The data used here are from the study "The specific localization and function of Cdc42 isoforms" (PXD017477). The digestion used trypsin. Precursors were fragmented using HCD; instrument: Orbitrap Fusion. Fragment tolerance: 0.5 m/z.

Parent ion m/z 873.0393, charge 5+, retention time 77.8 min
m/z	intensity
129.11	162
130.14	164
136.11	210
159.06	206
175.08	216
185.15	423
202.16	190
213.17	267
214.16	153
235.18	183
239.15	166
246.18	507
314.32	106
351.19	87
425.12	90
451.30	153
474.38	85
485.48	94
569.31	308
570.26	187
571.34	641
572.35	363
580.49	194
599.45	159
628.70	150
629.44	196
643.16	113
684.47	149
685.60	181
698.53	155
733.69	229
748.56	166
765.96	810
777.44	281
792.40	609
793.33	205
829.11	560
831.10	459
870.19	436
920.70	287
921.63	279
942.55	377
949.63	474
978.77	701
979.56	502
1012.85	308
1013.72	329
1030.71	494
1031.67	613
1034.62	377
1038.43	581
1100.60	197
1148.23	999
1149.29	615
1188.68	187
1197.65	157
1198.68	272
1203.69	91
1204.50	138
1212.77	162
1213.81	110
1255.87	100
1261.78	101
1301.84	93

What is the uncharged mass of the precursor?
4360.160 Da, the result of (m/z minus 1.00728) times 5.

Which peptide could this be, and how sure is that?
VLTHFFEREPPAASWAVQPHYQLPTAFRAEWEPPEAR
Certainty: high, 99%

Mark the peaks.
136.11	Y immonium
159.06	W immonium
175.08	y1
185.15	a2
213.17	b2
246.18	y2
314.32	b3
451.30	b4
569.31	y5
580.49	b9^2 or b5-18
698.53	y6
733.69	y18^3
748.56	b13^2
765.96	y19^3
792.40	b14^2
829.11	y14^2
920.70	b16^2
949.63	y16^2
1013.72	y8
1030.71	b8
1148.23	y19^2
1261.78	y21^2

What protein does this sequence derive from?
Xaa-Arg dipeptidase (PM20D2, Q8IYS1), residues 61 to 97.

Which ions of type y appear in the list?
y1, y2, y5, y6, y8, y14, y16, y18, y19 and y21.

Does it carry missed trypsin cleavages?
After R8 and R28; 2 in total.

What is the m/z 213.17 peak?
The ion at m/z 213.17 is b2, corresponding to the first 2 residues (VL), charge 1+.